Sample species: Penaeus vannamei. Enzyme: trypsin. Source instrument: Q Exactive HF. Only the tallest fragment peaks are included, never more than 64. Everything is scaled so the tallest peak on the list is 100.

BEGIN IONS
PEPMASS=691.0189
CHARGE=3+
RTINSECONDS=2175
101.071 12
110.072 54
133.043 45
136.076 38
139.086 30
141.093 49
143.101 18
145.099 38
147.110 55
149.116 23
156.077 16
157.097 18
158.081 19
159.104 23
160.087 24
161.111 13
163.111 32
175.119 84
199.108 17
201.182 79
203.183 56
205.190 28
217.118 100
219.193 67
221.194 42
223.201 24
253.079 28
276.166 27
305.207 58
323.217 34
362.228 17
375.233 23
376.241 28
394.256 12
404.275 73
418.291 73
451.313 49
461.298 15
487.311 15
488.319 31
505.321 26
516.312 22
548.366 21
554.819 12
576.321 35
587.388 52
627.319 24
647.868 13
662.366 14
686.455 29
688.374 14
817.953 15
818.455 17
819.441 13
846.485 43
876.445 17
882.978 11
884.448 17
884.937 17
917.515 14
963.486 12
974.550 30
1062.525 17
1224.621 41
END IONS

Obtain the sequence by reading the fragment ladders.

With m/z 691.0189 and charge 3+, the precursor has a neutral mass of 2070.035 Da.

y series from the C-terminal end, starting value H2O + H+ (19.018):
y1 175.119: +156.101 = R
y2 276.166: +101.047 = T
y3 375.233: +99.067 = V
y4 488.319: +113.086 = L/I
y5 587.388: +99.069 = V
y6 686.455: +99.067 = V
y7 846.485: +160.030 = C(+57.02)
y8 917.515: +71.030 = A
y9 974.550: +57.035 = G
From: last y ion; to: whole peptide (MH+); difference: 1096.49 = a gap (residues unknown)

b series, N-terminal end first, starting from the mass of a proton (1.007):
b1 404.275: +403.268 = V with the terminal +304.21
b2 505.321: +101.046 = T

Given the precursor mass, the b ion at 505.321 and the y ion at 974.550 break bonds that are 592.18 apart: a gap (residues unknown)

These singly charged ions give only part of the sequence: [iTRAQ8plex]-VT(592.18 Da)GAC[Carbamidomethyl]VVLVTR. Each L may be isoleucine.

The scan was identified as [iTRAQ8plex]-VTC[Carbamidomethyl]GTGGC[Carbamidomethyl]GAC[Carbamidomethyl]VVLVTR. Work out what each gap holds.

- C[Carbamidomethyl]GTGGC[Carbamidomethyl]: calculated 592.173, observed 592.18
Whole peptide: calculated 2070.033 Da, measured 2070.035.

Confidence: very strong, 99%
Peak identities:
y1 175.119
y2 276.166
y3 375.233
y4 488.319
y5 587.388
y6 686.455
y7 846.485
y8 917.515
y9 974.550
b1 404.275
b2 505.321
b2-H2O 487.311
Imm-C(cam) 133.043